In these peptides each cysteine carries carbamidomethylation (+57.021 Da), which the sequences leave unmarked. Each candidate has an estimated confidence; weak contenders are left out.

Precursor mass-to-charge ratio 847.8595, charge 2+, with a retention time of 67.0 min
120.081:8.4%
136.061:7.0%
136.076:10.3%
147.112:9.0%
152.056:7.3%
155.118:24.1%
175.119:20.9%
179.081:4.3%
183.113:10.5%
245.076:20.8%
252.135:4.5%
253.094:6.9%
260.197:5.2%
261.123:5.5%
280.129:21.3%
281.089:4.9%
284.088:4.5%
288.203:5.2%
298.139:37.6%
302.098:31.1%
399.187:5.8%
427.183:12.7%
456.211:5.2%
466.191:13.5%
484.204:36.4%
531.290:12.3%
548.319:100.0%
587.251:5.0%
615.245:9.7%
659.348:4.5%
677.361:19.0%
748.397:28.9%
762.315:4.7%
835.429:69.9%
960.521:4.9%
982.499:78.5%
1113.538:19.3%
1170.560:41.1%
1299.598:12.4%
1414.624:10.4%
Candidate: S[+79.9663]IDEGMFSAEPYLR
Confidence: 0.99
Mods: phosphorylation on S1; Elemental formula: C71H108N17O27PS; Mass error: -0.9 ppm; Backbone bonds with an ion: 11 of 13; From protein: SH3 and multiple ankyrin repeat domains protein 1 (Shank1, D3YZU1); Species: Mus musculus; Observed mass: 1693.704 Da
Ion assignments: 175.119 = y1; 288.203 = y2; 548.319 = y4; 677.361 = y5; 748.397 = y6; 835.429 = y7; 982.499 = y8; 1113.538 = y9; 1170.560 = y10; 1299.598 = y11; 1414.624 = y12; 281.089 = b2; 531.290 = y4-17; 659.348 = y5-18; 183.113 = b2-98; 298.139 = b3-98; 427.183 = b4-98; 484.204 = b5-98; 615.245 = b6-98; 762.315 = b7-98; 253.094 = a2; 245.076 = int(DE); 261.123 = int(PY); 284.088 = int(DEG-18); 302.098 = int(DEG); 120.081 = imm(F); 136.076 = imm(Y)

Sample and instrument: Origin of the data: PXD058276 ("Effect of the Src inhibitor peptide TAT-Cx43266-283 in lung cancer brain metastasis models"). Source species: Mus musculus. Sample details: extract: phosphopeptides (titanium dioxide enrichment). The digestion used trypsin. Acquisition was done on Q Exactive.